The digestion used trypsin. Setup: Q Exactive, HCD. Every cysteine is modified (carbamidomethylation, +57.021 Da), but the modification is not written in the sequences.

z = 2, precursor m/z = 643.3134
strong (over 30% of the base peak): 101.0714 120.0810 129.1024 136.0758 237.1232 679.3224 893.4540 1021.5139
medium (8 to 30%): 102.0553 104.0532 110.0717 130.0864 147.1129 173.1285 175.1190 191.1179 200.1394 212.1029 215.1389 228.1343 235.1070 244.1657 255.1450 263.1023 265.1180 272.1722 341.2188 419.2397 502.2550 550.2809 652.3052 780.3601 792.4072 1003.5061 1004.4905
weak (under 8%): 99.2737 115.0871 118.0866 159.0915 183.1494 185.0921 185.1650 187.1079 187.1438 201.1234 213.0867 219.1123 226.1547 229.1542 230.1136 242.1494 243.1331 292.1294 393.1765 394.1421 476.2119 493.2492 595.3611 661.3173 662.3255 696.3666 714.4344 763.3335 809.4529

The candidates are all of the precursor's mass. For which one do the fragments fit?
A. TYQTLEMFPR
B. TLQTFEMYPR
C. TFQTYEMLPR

Selected: A, TYQTLEMFPR. The number of matched b and y ions is 10 for A, 3 for B and 2 for C.

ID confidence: almost certain
Annotated peaks: 101.0714: Imm-Q, 102.0553: Imm-E, 104.0532: Imm-M, 120.0810: Imm-F, 136.0758: Imm-Y, 175.1190: y1, 187.1438: int(TL-CO), 212.1029: int(QT-H2O), 215.1389: int(TL), 230.1136: int(QT), 237.1232: a2, 243.1331: int(LE), 255.1450: y2-NH3, 265.1180: b2, 272.1722: y2, 292.1294: int(YQ), 393.1765: b3, 419.2397: y3, 476.2119: b4-H2O, 502.2550: y8-H2O++, 550.2809: y4, 661.3173: y5-H2O, 679.3224: y5, 792.4072: y6, 893.4540: y7, 1003.5061: y8-H2O, 1004.4905: y8-NH3, 1021.5139: y8